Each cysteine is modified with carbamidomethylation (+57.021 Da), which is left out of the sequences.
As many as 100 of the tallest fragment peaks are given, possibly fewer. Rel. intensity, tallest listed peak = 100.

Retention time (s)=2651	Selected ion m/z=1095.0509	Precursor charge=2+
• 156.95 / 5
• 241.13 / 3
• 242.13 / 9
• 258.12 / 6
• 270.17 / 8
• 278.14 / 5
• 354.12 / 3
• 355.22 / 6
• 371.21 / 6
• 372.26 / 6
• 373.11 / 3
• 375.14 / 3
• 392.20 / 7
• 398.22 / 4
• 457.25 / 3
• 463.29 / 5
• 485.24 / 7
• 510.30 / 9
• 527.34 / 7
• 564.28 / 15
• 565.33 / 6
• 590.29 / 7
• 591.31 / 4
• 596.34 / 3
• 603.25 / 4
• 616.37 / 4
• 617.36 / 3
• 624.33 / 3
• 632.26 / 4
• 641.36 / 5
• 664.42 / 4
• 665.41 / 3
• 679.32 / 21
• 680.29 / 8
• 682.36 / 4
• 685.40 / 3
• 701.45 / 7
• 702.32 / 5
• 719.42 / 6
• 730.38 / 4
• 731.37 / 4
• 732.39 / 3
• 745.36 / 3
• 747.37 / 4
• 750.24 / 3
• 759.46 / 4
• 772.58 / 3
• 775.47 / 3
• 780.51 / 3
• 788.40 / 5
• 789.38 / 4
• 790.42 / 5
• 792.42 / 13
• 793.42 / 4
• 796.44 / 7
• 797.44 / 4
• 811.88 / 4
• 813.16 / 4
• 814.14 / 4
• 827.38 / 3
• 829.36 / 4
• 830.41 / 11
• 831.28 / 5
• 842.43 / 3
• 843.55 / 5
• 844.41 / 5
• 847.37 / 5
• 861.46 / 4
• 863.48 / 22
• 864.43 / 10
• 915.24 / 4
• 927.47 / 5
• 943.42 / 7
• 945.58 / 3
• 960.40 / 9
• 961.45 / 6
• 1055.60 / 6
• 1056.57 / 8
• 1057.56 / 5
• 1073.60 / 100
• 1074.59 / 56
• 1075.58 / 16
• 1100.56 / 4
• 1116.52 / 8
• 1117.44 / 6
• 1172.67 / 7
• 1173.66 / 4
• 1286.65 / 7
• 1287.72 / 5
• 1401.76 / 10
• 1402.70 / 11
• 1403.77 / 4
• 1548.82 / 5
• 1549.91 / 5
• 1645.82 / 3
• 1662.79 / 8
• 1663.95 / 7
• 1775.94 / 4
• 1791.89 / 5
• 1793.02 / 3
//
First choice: (carb)-ILQENFDNVPIALDTANMK
P(correct): 45%
Runners-up: (carb)-LLQENFDNVPIALDTANMK (45%); something else (10%)
Measured neutral mass: 2188.087 Da
Matched peaks (top candidate):
ion	m/z
y10	1073.60
y10 isotope	1074.59
y8	863.48
y6	679.32
y5	564.28
y7	792.42
y13 isotope	1402.70
y8 isotope	864.43
y13	1401.76
b4-17	510.30
a2	242.13
y17^2+	960.40
b2	270.17
y6 isotope	680.29
b9	1116.52
y10-17	1056.57
y15	1662.79
y11	1172.67
y3	392.20
y12	1286.65
b4	527.34
y13^2+	701.45
y15 isotope	1663.95
y10-18	1055.60
y5 isotope	565.33
b9 isotope	1117.44
y14	1548.82
y16	1791.89
y14 isotope	1549.91
y10-17 isotope	1057.56
y2	278.14
b6	788.40
y12 isotope	1287.72
b5	641.36
y4	463.29
y7 isotope	793.42
y11 isotope	1173.66
b3	398.22
y15-17	1645.82
y3-17	375.14
y16 isotope	1793.02
b5-17	624.33

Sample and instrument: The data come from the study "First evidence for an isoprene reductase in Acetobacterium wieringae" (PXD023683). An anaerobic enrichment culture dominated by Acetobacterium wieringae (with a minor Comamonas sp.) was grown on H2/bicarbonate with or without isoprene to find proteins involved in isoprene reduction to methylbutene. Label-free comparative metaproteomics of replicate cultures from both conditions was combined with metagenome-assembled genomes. The sample: organism: enrichment culture (Acetobacterium wieringae and Comamonas sp.); material: cells; medium: H2/bicarbonate minimal medium; treatment: isoprene; time: 10 days. Digestion protease: trypsin. Data were collected with HCD fragmentation on Orbitrap Fusion Lumos. The fragment scans are low resolution (about ±0.5 m/z).